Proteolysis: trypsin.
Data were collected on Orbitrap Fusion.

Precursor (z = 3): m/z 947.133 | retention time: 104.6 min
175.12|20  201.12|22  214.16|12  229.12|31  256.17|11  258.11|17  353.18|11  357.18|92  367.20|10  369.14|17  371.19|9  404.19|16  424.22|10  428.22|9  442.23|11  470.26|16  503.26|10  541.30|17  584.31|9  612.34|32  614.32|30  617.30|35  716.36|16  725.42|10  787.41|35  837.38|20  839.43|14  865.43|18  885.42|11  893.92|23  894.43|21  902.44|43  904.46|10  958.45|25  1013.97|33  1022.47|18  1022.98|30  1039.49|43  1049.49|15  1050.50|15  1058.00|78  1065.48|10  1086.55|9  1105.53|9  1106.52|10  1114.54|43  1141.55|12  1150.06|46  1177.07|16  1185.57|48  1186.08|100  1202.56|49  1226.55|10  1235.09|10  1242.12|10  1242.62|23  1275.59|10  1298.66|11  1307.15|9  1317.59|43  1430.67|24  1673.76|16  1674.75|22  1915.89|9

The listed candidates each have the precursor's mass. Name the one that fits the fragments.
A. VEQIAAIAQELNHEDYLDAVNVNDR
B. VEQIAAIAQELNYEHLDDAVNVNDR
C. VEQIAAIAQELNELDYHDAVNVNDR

C.

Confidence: 99%
Ion assignments: 175.12: y1 | 201.12: a2 | 229.12: b2 | 256.17: int. IAA | 258.11: int. EQ | 353.18: int. EQI-H2O | 357.18: b3 | 371.19: int. EQI | 404.19: y3 | 470.26: b4 | 503.26: y4 | 541.30: b5 | 612.34: b6 | 617.30: y5 | 716.36: y6 | 725.42: b7 | 787.41: y7 | 837.38: y14++ | 893.92: y15++ | 902.44: y8 | 958.45: y16++ | 1013.97: y17-NH3++ | 1022.47: y17++ | 1022.98: y17++ 13C | 1039.49: y9 | 1049.49: y18-NH3++ | 1058.00: y18++ | 1105.53: y19-H2O++ | 1114.54: y19++ | 1141.55: y20-NH3++ | 1150.06: y20++ | 1177.07: y21-NH3++ | 1185.57: y21++ | 1186.08: y21++ 13C | 1202.56: y10 | 1242.12: y22++ | 1242.62: y22++ 13C | 1317.59: y11 | 1430.67: y12 | 1673.76: y14 | 1915.89: y16